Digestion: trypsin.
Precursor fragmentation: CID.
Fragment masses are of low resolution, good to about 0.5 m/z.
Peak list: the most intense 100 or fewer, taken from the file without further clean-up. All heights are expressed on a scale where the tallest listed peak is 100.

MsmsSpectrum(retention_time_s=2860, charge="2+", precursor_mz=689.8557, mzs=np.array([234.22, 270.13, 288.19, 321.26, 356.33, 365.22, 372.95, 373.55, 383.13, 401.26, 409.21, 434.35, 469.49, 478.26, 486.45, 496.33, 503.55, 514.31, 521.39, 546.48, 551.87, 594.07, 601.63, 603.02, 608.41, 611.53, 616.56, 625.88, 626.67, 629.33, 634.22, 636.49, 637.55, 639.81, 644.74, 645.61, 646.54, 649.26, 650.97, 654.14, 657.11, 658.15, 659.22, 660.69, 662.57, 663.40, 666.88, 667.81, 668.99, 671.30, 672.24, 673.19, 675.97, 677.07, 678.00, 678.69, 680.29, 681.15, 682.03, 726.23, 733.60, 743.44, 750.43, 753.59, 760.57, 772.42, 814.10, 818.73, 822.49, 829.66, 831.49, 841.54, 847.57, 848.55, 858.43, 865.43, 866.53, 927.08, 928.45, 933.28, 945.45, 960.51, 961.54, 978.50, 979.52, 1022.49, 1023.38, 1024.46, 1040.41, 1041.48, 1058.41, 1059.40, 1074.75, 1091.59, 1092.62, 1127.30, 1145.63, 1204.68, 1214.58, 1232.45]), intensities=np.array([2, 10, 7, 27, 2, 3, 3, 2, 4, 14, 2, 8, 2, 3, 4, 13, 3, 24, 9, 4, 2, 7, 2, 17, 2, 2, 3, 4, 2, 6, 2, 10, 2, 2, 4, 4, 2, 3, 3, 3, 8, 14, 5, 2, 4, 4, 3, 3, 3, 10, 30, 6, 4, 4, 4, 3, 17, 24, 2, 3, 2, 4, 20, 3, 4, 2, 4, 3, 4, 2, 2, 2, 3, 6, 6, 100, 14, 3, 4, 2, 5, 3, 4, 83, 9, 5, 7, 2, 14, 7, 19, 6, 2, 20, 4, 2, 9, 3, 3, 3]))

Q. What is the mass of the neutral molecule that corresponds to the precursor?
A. Evaluating 2 × (m/z − 1.00728) gives 1377.697 Da.

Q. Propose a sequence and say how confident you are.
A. SSLLLDNDSISSK
Conf.: very strong, 99%
Alternatives: -

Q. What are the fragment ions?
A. 234.22 [y2 +SK], 321.26 [y3 +S], 434.35 [y4 +I], 521.39 [y5 +S], 636.49 [y6 +D], 750.43 [y7 +N], 865.43 [y8 +D], 978.50 [y9 +L], 1091.59 [y10 +L], 603.02 [y11²⁺ +L], 288.19 [b3 +SSL], 401.26 [b4 +L], 514.31 [b5 +L], 629.33 [b6 +D], 743.44 [b7 +N], 858.43 [b8 +D], 945.45 [b9 +S], 1145.63 [b11 +IS], 960.51 [y9-H2O], 961.54 [y9-NH3], 270.13 [b3-H2O], 496.33 [b5-H2O], 841.54 [b8-NH3], 928.45 [b9-NH3], 1214.58 [b12-H2O], 486.45 [a5], 681.15 [parent-H2O²⁺], 637.55 [y6+i], 866.53 [y8+i], 979.52 [y9+i], 1092.62 [y10+i]

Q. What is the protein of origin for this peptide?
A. Fibrillin-3 (CGI_10006796, K1P8T7), residues 1386 to 1398 (not unique: other genes encoding it, 7).

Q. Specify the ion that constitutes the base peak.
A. Peak m/z 865.43 -> y8: the last 8 residues (DNDSISSK), charge 1+.

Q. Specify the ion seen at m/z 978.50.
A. The peak at m/z 978.50 is the ion y9, which here means the last 9 residues (LDNDSISSK), charge 1+.

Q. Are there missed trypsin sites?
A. There are none.